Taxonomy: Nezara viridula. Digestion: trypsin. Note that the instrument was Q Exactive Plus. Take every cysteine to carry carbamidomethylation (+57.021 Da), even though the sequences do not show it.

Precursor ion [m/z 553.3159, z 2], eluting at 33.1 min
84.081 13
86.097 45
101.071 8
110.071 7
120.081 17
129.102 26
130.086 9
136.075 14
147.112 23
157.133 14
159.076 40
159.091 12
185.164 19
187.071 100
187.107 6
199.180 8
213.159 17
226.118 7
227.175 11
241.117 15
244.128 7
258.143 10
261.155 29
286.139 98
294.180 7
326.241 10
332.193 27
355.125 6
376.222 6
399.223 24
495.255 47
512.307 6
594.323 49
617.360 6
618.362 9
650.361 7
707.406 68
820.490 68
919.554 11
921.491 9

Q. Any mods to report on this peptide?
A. No, there is none to report.

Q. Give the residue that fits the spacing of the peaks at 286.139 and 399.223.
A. Taking the difference yields 113.084, in agreement with leucine or isoleucine (L/I), residue mass 113.084.

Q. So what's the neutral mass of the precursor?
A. 1104.617 Da = 2 × (m/z − 1.00728).

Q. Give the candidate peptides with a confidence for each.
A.
- DAVLLVYANK | firm

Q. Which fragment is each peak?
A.
b2	187.071
b3	286.139
y7	820.490
y6	707.406
y5	594.323
y4	495.255
L/I immonium	86.097
a2	159.076
y2	261.155
y3	332.193
y1-H2O	129.102
b4	399.223
y1	147.112
internal VL-CO	185.164
internal VL	213.159
Y immonium	136.075
K-NH3 immonium	84.081
internal LL	227.175
y8	919.554
a3	258.143
internal VLL	326.241
y1-NH3	130.086
internal LL-CO	199.180
y2-NH3	244.128
b5	512.307
internal LVY	376.222

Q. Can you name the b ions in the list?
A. b2, b3, b4 and b5.

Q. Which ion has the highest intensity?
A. The ion at m/z 187.071 is b2, corresponding to the first 2 residues (DA), charge 1+.

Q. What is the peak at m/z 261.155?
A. The ion y2 accounts for m/z 261.155: the last 2 residues (NK), charge 1+.

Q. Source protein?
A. ADP-ribosylation factor (NEZAVI_LOCUS2091, A0A9P0E9H6), residues 118 to 127.